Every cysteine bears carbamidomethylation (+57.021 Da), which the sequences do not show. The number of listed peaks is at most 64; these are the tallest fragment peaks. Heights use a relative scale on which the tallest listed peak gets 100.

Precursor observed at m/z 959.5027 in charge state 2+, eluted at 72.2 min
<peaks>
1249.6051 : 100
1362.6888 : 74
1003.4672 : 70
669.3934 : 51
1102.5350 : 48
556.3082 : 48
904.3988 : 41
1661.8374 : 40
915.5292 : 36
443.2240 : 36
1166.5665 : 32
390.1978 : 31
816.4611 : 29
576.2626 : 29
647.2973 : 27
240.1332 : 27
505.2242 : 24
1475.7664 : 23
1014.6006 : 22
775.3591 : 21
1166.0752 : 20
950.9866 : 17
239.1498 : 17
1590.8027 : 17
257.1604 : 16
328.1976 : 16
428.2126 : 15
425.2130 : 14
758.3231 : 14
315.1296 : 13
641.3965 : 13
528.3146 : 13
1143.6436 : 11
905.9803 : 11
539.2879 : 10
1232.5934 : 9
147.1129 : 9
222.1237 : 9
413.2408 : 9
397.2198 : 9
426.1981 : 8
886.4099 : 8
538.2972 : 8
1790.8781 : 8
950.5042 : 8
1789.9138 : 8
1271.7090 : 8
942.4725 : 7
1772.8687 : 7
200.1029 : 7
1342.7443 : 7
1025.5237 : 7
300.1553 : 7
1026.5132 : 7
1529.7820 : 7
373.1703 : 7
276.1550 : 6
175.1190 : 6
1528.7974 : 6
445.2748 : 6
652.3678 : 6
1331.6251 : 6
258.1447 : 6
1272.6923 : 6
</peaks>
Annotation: y1 147.1129 | y2 276.1550 | y3 390.1978 | y4 505.2242 | y5 576.2626 | y6 647.2973 | y7 775.3591 | y8 904.3988 | y9 1003.4672 | y10 1102.5350 | y11 1249.6051 | y12 1362.6888 | y13 1475.7664 | y14 1590.8027 | y15 1661.8374 | b2 257.1604 | b3 328.1976 | b4 443.2240 | b5 556.3082 | b6 669.3934 | b7 816.4611 | b8 915.5292 | b9 1014.6006 | b10 1143.6436 | b11 1271.7090 | b12 1342.7443 | b14 1528.7974 | y2-H2O 258.1447 | y3-NH3 373.1703 | y16-NH3 1772.8687 | b2-H2O 239.1498 | b2-NH3 240.1332 | b4-H2O 425.2130 | b4-NH3 426.1981 | b5-H2O 538.2972 | b6-NH3 652.3678 | a5 528.3146 | a6 641.3965 | parent-NH3(2+) 950.9866 | int. QA 200.1029 | int. ADI 300.1553 | int. QAD 315.1296 | int. ADII 413.2408 | int. QADI 428.2126
Peptide call: KQADIIFVVEQAADNEK
Chance of being right: 99%
Chemical formula: C84H136N22O29
Calculated mass: 1916.9844 Da
Precursor error: +3.4 ppm
Backbone bonds with an ion: 15 of 16
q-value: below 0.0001
Source protein: Apolipophorins (100120378, A0A7M7G5E8)
Protein positions: 3076-3092
Organism: Nasonia vitripennis
Neutral mass: 1916.991 Da
Residues the ladder does not order: K1-Q2

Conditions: Material from Nasonia vitripennis was analysed. The proteins had been digested by trypsin. Which instrument? Q Exactive HF.